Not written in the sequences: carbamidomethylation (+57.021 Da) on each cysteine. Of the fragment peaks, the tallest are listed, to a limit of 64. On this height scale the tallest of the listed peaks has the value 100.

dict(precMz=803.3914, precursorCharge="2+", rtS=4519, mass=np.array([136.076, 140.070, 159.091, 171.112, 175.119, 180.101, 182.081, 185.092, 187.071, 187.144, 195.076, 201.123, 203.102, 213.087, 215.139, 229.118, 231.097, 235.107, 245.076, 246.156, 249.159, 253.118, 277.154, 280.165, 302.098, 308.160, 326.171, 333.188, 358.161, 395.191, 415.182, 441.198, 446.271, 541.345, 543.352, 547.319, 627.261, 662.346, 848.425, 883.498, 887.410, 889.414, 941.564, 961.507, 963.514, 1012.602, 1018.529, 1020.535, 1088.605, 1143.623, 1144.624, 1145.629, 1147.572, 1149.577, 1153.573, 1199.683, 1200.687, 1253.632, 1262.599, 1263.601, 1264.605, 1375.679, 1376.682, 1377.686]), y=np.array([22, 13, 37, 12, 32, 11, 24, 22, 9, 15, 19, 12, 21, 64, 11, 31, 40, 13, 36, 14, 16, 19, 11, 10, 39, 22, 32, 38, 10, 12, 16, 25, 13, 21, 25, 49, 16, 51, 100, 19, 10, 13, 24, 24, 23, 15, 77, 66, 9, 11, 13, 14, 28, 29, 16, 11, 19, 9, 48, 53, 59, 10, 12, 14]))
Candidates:
1. ETIDEGLWDTLSAR | 0.99
PTMs: none
Chemical formula: C69H108N18O26
Error: +0.0 ppm
Bond coverage: 12 of 13
Protein's organism: Escherichia coli
Order taken from the database: E1-T2
Ion assignments: immonium W at 159.091; int(GL) at 171.112; y1+ at 175.119; int(EG) at 187.071; int(TI-CO) at 187.144; int(LS) at 201.123; a2+ at 203.102; b2-H2O+ at 213.087; int(TI) at 215.139; int(ID) at 229.118; b2+ at 231.097; int(DE) at 245.076; y2+ at 246.156; int(DEG) at 302.098; b3-H2O+ at 326.171; y3+ at 333.188; int(IDE) at 358.161; int(IDEG) at 415.182; b4-H2O+ at 441.198; y4+ at 446.271; y5+ at 547.319; b6-H2O+ at 627.261; y6+ at 662.346; y7+ at 848.425; y8+ at 961.507; y9+ at 1018.529; y10+ at 1147.572; y11+ at 1262.599; y11+ iso1 at 1263.601; y11+ iso2 at 1264.605; y12+ at 1375.679; y12+ iso1 at 1376.682; y12+ iso2 at 1377.686

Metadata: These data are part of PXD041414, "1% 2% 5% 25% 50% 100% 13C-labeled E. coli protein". In terms of species, the sample is from Escherichia coli. Recorded for this sample: material: cells; medium: M9 minimal medium with glucose; extract: TCA-acetone protein extract, FASP tryptic digest; treatment: 13C-glucose labelling; dose: 5% 13C atom abundance. Enzyme: trypsin. Instrument: Orbitrap Fusion, HCD.